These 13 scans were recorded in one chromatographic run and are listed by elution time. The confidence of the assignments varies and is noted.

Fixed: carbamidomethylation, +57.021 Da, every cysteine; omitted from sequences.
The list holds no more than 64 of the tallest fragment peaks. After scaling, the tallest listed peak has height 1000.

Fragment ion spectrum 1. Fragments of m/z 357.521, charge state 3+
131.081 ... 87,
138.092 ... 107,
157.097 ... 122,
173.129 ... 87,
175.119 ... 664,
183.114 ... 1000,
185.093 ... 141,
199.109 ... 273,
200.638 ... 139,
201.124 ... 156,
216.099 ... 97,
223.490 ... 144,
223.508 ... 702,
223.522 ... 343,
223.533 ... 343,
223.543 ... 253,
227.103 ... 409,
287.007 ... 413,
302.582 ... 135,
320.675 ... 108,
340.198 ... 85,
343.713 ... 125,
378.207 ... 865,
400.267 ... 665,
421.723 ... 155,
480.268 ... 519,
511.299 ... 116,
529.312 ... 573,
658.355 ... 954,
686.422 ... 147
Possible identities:
- EVSPEEPKR (99%)
Fragment assignments: y1 175.119 | y3 400.267 | y3++ 200.638 | y4 529.312 | y5 658.355 | y6++ 378.207 | y7++ 421.723 | y4-H2O 511.299 | y5-H2O++ 320.675 | a2 201.124 | internal SP-CO 157.097 | internal SP 185.093 | internal PE-CO 199.109 | internal PE 227.103

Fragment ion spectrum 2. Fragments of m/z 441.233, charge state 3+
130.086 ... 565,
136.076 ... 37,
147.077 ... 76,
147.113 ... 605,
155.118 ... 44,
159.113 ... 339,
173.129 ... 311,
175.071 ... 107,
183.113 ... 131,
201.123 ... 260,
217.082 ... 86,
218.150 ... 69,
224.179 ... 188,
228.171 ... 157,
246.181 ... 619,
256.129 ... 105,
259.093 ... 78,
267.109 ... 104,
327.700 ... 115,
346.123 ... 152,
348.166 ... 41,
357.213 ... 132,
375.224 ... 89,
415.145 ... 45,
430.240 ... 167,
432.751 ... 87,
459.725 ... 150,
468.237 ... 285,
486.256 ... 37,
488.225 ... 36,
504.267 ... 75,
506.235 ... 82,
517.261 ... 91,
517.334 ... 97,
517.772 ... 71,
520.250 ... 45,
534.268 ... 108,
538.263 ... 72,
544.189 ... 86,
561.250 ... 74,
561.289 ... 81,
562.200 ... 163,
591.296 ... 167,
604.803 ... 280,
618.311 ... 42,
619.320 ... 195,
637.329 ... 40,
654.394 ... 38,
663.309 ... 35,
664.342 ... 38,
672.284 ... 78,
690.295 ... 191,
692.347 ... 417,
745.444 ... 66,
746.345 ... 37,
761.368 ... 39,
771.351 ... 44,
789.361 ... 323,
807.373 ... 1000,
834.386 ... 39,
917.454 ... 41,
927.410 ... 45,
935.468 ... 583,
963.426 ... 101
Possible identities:
- LSSVKDTSEEVK (99%)
Fragment assignments: y1 147.113 | y2 246.181 | y3 375.224 | y4 504.267 | y5 591.296 | y6 692.347 | y7 807.373 | y8 935.468 | y8++ 468.237 | y9++ 517.772 | y10++ 561.289 | y11++ 604.803 | b2 201.123 | y1-NH3 130.086 | y2-H2O 228.171 | y3-H2O 357.213 | y4-H2O 486.256 | y7-H2O 789.361 | y8-H2O 917.454 | y8-NH3++ 459.725 | b2-H2O 183.113 | a2 173.129 | internal SS-CO 147.077 | internal SS 175.071 | internal DT 217.082 | internal EE 259.093 | internal SEE 346.123

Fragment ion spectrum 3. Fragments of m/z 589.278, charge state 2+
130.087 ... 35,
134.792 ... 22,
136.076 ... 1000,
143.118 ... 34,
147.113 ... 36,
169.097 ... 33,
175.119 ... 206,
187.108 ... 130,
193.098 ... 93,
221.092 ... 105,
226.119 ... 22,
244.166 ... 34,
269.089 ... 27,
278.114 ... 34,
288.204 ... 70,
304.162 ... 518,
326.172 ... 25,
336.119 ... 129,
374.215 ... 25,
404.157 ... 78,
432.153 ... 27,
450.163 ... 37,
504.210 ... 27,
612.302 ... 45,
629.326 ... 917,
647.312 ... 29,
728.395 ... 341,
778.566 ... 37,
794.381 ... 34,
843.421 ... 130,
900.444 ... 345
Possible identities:
- GGYGDVPLDER (99%)
Fragment assignments: y1 175.119 | y2 304.162 | y5 629.326 | y6 728.395 | y7 843.421 | y8 900.444 | b3 278.114 | b5 450.163 | y5-NH3 612.302 | b5-H2O 432.153 | internal GY-CO 193.098 | internal GY 221.092 | internal PLD 326.172 | internal YGD 336.119 | imm. Y 136.076

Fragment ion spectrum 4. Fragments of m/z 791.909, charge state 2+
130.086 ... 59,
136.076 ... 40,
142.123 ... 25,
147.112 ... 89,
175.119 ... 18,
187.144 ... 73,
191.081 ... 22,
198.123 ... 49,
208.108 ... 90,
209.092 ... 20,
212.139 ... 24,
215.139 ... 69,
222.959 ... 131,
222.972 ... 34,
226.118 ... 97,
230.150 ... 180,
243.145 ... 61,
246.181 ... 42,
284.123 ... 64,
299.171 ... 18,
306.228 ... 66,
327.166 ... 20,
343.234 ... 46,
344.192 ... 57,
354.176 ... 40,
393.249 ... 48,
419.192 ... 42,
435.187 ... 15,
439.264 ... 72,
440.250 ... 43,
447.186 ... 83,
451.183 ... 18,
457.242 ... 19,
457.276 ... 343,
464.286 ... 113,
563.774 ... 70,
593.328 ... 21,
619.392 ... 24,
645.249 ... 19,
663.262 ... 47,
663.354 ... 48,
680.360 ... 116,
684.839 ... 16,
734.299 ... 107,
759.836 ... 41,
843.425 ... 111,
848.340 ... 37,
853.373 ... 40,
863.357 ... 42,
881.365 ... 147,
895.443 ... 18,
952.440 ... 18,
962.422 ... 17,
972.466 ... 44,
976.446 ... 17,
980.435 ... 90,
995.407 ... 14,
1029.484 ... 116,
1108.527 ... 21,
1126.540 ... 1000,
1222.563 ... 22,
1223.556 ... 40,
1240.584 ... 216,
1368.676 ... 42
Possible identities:
- ITKNPGEYSEAFVK (99%)
Fragment assignments: y1 147.112 | y2 246.181 | y3 393.249 | y4 464.286 | y5 593.328 | y6 680.360 | y7 843.425 | y8 972.466 | y9 1029.484 | y10 1126.540 | y10++ 563.774 | y11 1240.584 | y12 1368.676 | y12++ 684.839 | b2 215.139 | b3 343.234 | b4 457.276 | y1-NH3 130.086 | y10-H2O 1108.527 | y11-H2O 1222.563 | y11-NH3 1223.556 | b4-H2O 439.264 | b4-NH3 440.250 | a2 187.144 | internal TK-H2O 212.139 | internal TK 230.150 | internal KN 243.145 | internal PGE 284.123 | internal TKN 344.192 | internal SEAF 435.187 | internal PGEY 447.186 | internal YSEA 451.183 | internal PGEYSE 663.262 | imm. Y 136.076

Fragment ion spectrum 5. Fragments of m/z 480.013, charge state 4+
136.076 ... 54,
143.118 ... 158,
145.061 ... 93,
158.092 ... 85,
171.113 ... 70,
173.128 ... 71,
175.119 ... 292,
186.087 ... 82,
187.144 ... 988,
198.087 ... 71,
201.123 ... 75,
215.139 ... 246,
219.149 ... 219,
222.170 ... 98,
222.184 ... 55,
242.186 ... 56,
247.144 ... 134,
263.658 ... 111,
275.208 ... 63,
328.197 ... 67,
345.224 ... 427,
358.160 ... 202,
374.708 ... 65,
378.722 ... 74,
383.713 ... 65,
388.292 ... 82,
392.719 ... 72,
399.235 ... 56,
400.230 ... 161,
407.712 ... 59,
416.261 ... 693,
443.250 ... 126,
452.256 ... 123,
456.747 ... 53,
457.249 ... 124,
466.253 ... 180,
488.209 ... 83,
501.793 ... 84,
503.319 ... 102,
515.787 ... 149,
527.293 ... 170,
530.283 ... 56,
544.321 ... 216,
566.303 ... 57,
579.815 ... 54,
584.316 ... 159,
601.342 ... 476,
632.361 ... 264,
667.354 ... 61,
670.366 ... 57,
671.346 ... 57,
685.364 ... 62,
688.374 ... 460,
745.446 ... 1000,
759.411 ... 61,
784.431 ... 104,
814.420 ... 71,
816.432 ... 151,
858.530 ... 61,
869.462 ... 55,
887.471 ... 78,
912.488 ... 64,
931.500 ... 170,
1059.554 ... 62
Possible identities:
- RKDPSTVFVAGASGQAGIR (99%)
Fragment assignments: y1 175.119 | y3 345.224 | y4 416.261 | y5 544.321 | y6 601.342 | y7 688.374 | y8 759.411 | y9 816.432 | y10 887.471 | b3 400.230 | b5 584.316 | b6 685.364 | b7 784.431 | b7++ 392.719 | b8 931.500 | b8++ 466.253 | b9++ 515.787 | b11++ 579.815 | y1-NH3 158.092 | y3-NH3 328.197 | y4-NH3 399.235 | y5-NH3 527.293 | y7-H2O 670.366 | y7-NH3 671.346 | y10-H2O 869.462 | b5-H2O 566.303 | b7-H2O++ 383.713 | b8-H2O++ 457.249 | internal VA-CO 143.118 | internal SG 145.061 | internal VA 171.113 | internal TV-CO 173.128 | internal GQ 186.087 | internal TV 201.123 | internal VF-CO 219.149 | internal VF 247.144

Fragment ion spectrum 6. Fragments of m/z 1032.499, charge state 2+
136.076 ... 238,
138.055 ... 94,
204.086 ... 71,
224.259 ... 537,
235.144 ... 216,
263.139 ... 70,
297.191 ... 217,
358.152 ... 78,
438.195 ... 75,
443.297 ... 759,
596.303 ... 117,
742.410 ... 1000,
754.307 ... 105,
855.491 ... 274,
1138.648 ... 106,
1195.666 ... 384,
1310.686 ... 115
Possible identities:
- YVDDNFDGPSVIPSDPAKK (90%)
Fragment assignments: y4 443.297 | y7 742.410 | y8 855.491 | y11 1138.648 | y12 1195.666 | y13 1310.686 | b2 263.139 | b6 754.307 | a2 235.144 | internal PAK 297.191 | internal PSDPAK 596.303 | imm. Y 136.076

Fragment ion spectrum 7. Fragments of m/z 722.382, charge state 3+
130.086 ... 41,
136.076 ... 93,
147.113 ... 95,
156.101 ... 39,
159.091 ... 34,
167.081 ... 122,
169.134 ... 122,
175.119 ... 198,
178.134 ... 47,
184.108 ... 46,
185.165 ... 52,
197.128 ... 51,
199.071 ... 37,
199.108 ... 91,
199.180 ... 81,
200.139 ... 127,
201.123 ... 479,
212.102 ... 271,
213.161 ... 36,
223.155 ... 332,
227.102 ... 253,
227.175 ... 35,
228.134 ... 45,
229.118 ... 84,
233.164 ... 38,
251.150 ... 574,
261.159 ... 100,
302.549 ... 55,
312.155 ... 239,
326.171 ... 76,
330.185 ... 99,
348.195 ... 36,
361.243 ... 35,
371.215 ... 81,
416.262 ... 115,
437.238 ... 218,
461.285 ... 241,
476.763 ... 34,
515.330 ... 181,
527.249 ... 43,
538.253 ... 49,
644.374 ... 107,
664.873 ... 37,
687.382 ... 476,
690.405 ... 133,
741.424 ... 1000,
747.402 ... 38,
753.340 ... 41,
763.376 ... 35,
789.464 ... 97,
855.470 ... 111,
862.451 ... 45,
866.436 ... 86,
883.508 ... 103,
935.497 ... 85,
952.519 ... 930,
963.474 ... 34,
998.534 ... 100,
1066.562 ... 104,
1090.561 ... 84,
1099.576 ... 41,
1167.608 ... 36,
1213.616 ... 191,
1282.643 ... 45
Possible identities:
- HLPLPEPVDTNPNPEVLQR (99%)
Fragment assignments: y1 175.119 | y3 416.262 | y4 515.330 | y5 644.374 | y6 741.424 | y6++ 371.215 | y7 855.470 | y8 952.519 | y8++ 476.763 | y9 1066.562 | y10 1167.608 | y11 1282.643 | b2 251.150 | b4 461.285 | b6 687.382 | b8 883.508 | b9 998.534 | b10 1099.576 | b11 1213.616 | y8-NH3 935.497 | b16-H2O++ 866.436 | a2 223.155 | internal PV-CO 169.134 | internal NP-CO 184.108 | internal VL-CO 185.165 | internal PV 197.128 | internal PE-CO 199.108 | internal EV-CO 201.123 | internal NP 212.102 | internal VL 213.161 | internal PE 227.102 | internal EV 229.118 | internal PVD 312.155 | internal EPV 326.171 | internal PLPE 437.238 | internal PVDTN 527.249 | internal PEPVD 538.253

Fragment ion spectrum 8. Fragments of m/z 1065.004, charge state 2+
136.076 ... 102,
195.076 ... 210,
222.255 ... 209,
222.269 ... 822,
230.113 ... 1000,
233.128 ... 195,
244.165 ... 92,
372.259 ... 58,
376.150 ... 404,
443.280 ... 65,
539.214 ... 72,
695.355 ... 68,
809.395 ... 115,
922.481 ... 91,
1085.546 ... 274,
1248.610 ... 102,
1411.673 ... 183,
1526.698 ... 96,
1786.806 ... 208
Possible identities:
- TQLPYDYYYLNYCKPK (99%)
Fragment assignments: y2 244.165 | y3 372.259 | y5 695.355 | y6 809.395 | y7 922.481 | y8 1085.546 | y9 1248.610 | y10 1411.673 | y11 1526.698 | y13 1786.806 | b2 230.113 | internal PYD 376.150 | internal PYDY 539.214 | imm. Y 136.076

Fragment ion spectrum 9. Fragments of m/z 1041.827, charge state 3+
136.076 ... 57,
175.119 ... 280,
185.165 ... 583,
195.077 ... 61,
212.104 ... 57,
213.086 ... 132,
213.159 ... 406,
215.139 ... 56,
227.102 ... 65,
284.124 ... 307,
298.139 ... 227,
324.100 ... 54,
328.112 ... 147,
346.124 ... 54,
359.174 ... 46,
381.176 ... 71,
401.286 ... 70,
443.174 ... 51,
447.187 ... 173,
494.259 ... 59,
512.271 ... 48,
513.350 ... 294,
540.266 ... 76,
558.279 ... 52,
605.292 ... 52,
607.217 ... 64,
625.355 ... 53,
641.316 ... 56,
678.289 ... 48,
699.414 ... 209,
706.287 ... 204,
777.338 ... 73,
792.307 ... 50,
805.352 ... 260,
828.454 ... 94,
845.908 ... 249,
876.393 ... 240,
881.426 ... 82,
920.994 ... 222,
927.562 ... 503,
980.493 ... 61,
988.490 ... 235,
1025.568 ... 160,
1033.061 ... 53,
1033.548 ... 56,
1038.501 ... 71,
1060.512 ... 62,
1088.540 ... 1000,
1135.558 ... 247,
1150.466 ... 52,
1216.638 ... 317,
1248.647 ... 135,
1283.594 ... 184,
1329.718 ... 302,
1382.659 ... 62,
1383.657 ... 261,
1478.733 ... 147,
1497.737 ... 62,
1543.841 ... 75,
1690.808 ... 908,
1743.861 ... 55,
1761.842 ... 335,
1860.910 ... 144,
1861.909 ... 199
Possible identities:
- VIETDPGEYCVVAPDTEIFCEGEPLKR (50%)
- VIETDPGEYCVVAPDTEIFCEGEPIKR (50%)
I/L variants: identical fragment masses.
Fragment assignments for the leading candidate: y1 175.119 | y4 513.350 | y6 699.414 | y7 828.454 | y8 988.490 | y9 1135.558 | y10 1248.647 | y12 1478.733 | y14 1690.808 | y14++ 845.908 | y15 1761.842 | y15++ 881.426 | y16 1860.910 | y17++ 980.493 | y18++ 1060.512 | y22++ 1283.594 | b2 213.159 | b5 558.279 | b5-H2O 540.266 | a2 185.165 | internal DP 213.086 | internal EP 227.102 | internal PGE 284.124 | internal YC 324.100 | internal ETD-H2O 328.112 | internal ETD 346.124 | internal CVV 359.174 | internal ETDP 443.174 | internal PGEY 447.187 | internal PGEYC 607.217 | internal PGEYCV 706.287 | imm. Y 136.076 | y16 isotope 1861.909

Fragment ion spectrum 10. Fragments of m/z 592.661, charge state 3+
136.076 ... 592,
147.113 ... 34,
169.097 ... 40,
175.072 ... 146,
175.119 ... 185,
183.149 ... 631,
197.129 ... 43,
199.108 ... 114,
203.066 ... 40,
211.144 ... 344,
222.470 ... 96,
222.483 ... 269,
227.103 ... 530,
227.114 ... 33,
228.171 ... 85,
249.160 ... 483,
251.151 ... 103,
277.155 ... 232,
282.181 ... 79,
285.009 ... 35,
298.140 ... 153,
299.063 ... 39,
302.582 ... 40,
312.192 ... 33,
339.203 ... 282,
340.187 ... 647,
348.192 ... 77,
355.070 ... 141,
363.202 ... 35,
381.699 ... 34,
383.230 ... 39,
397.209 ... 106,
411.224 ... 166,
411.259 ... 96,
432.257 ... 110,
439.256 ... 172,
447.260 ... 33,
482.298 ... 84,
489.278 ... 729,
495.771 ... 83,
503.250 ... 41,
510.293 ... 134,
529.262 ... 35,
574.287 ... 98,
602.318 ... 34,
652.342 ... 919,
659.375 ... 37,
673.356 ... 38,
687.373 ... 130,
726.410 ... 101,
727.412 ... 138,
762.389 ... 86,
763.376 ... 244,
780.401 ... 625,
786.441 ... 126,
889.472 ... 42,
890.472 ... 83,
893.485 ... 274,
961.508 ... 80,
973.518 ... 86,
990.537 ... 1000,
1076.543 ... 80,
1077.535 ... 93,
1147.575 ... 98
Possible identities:
- YIAPELVPLQYGGLSR (99%)
Fragment assignments: y1 175.119 | y4 432.257 | y5 489.278 | y6 652.342 | y7 780.401 | y8 893.485 | y9 990.537 | y9++ 495.771 | b2 277.155 | b3 348.192 | b5 574.287 | b6 687.373 | b7 786.441 | y7-H2O 762.389 | y7-NH3 763.376 | y7-H2O++ 381.699 | y9-NH3 973.518 | a2 249.160 | a6 659.375 | internal AP 169.097 | internal PL-CO 183.149 | internal VP 197.129 | internal PE-CO 199.108 | internal PL 211.144 | internal PE 227.103 | internal IAP 282.181 | internal APE 298.140 | internal PLQ 339.203 | internal PEL 340.187 | internal IAPE 411.224 | internal PELV 439.256 | imm. Y 136.076

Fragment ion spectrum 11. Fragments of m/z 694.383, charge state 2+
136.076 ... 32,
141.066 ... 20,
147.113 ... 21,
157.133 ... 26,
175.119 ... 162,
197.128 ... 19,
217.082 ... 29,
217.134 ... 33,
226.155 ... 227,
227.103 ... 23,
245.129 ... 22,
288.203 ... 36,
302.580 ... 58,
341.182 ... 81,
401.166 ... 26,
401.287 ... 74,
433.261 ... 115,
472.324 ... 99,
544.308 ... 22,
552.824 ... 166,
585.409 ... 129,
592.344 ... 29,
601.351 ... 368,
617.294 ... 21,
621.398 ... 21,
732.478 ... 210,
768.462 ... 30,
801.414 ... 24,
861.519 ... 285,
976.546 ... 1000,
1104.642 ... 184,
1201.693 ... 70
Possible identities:
- ADPKDEFLALLR (99%)
Fragment assignments: y1 175.119 | y2 288.203 | y3 401.287 | y4 472.324 | y5 585.409 | y6 732.478 | y7 861.519 | y8 976.546 | y9 1104.642 | y9++ 552.824 | y10 1201.693 | y10++ 601.351 | y9-NH3++ 544.308 | y10-H2O++ 592.344 | internal PK 226.155 | internal DPK 341.182 | internal PKDEF 617.294

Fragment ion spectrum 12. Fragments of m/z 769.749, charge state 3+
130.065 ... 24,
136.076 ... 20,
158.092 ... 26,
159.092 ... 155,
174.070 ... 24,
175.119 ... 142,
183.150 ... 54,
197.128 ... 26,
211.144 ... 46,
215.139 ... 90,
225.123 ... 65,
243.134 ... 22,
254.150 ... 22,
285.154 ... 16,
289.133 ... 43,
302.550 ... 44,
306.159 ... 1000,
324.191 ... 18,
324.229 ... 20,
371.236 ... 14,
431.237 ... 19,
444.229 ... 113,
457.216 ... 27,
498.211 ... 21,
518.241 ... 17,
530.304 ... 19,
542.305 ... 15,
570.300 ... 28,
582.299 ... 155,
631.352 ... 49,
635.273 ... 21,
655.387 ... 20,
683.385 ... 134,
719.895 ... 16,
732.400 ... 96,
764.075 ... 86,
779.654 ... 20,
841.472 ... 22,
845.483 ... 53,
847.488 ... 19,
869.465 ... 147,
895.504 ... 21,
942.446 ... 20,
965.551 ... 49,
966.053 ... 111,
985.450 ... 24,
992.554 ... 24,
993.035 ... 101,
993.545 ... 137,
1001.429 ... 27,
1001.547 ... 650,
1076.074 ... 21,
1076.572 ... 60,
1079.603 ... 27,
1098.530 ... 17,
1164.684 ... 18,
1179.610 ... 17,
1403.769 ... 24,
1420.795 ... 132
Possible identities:
- REGNLIWPLLLDNVRPDMR (99%)
Fragment assignments: y1 175.119 | y2 306.159 | y4 518.241 | y7++ 444.229 | y12++ 719.895 | y18++ 1076.074 | b4 457.216 | b5 570.300 | b6 683.385 | b7 869.465 | b9 1079.603 | b12 1420.795 | b15++ 895.504 | b17++ 1001.547 | y1-NH3 158.092 | y2-NH3 289.133 | y8-NH3 985.450 | y9-NH3 1098.530 | b12-NH3 1403.769 | b17-NH3++ 993.035 | a5 542.305 | a6 655.387 | a7 841.472 | p-NH3+++ 764.075 | internal PL-CO 183.150 | internal PL 211.144 | internal GNL 285.154 | internal PLL 324.229 | imm. W 159.092 | b17-NH3++ isotope 993.545

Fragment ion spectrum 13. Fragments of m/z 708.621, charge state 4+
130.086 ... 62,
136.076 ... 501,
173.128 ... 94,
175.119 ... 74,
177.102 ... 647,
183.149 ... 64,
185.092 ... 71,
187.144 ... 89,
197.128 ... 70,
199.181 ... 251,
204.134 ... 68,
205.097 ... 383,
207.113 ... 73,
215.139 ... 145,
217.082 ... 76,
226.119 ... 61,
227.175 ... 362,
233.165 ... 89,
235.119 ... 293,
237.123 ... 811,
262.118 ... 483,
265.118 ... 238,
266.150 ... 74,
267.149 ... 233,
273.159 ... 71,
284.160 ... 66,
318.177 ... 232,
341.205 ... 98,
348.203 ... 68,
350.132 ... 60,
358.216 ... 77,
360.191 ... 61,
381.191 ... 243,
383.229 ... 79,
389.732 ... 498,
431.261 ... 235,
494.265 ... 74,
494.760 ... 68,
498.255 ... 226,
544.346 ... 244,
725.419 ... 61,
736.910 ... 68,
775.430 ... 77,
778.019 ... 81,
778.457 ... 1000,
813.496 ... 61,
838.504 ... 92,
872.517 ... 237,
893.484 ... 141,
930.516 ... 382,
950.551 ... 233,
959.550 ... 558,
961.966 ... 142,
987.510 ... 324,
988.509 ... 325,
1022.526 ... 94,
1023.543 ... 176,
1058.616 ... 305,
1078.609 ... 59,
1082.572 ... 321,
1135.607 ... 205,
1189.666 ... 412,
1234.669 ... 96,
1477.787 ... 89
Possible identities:
- GFGFITYADPSVVDKVIEDPHIINGK (99%)
Fragment assignments: y2 204.134 | y3 318.177 | y4 431.261 | y5 544.346 | y6++ 341.205 | y7 778.457 | y7++ 389.732 | y8 893.484 | y9 1022.526 | y10 1135.607 | y11 1234.669 | y17++ 930.516 | y19++ 1023.543 | b2 205.097 | b3 262.118 | y1-NH3 130.086 | a2 177.102 | internal PS 185.092 | internal IT-CO 187.144 | internal IT-H2O 197.128 | internal II-CO 199.181 | internal IT 215.139 | internal II 227.175 | internal PH 235.119 | internal TY-CO 237.123 | internal TY 265.118 | internal PSV-H2O 266.150 | internal PSV 284.160 | internal PHI 348.203 | internal YAD 350.132 | internal PSVV 383.229 | internal PSVVD 498.255 | imm. Y 136.076

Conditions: Organism(s): Cajanus cajan. Leaf proteomes of pod borer susceptible Cajanus cajan and resistant wild relative Cajanus platycarpus are compared after Helicoverpa armigera herbivory. The design likely includes control and herbivore-fed leaves at time points such as 96 h. Recorded for this sample: material: leaf. The digestion used trypsin. Data acquired on Q Exactive HF.